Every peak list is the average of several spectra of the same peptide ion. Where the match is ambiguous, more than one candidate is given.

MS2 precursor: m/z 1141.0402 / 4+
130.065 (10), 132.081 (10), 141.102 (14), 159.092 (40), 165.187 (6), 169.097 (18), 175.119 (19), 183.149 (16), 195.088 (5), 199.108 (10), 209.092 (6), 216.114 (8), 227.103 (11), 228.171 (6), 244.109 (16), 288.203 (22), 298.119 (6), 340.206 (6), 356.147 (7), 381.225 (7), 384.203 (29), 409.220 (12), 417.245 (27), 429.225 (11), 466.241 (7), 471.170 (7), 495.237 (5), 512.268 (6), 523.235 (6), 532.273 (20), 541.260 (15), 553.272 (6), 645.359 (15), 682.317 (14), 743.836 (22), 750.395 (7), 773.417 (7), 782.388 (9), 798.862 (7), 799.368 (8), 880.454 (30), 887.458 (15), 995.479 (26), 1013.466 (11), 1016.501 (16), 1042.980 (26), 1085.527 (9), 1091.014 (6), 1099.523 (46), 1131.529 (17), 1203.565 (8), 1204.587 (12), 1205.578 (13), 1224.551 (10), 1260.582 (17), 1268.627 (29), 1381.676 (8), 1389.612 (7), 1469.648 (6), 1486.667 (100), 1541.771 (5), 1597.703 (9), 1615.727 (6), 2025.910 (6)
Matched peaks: 175.119 -> y1; 288.203 -> y2; 417.245 -> y3; 532.273 -> y4; 645.359 -> y5; 773.417 -> y6; 887.458 -> y7; 1016.501 -> y8; 1131.529 -> y9; 1260.582 -> y10; 1389.612 -> y11; 1486.667 -> y12; 743.836 -> y12^2+; 2025.910 -> y17; 1013.466 -> y17^2+; 409.220 -> b4; 466.241 -> b5; 553.272 -> b6; 682.317 -> b7; 880.454 -> b9; 995.479 -> b10; 1224.551 -> b13; 1042.980 -> b20^2+; 1099.523 -> b21^2+; 1204.587 -> b23^2+; 1268.627 -> b24^2+; 1469.648 -> y12-NH3; 1597.703 -> y13-NH3; 798.862 -> y13-H2O^2+; 1091.014 -> b21-NH3^2+; 381.225 -> a4; 141.102 -> int. PA-CO; 169.097 -> int. PA; 195.088 -> int. HG; 199.108 -> int. PE-CO; 209.092 -> int. PE-H2O; 216.114 -> int. GW-CO; 227.103 -> int. PE; 244.109 -> int. GW; 356.147 -> int. PEE; 471.170 -> int. PEED; 159.092 -> imm W; 799.368 -> y13-H2O^2+ iso1
ID: GITHGSEVVN(deam)GGDLAFDREEIPLQPAGWQPEEDENQLDELR
Confidence: 99%
PTMs: deamidation on N10
Chemical formula: C196H298N54O72
Calculated mass: 4560.1317 Da
Matched intensity: 79%
Bonds covered: 23 of 40

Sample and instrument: organism=Escherichia coli. Fragmented using HCD.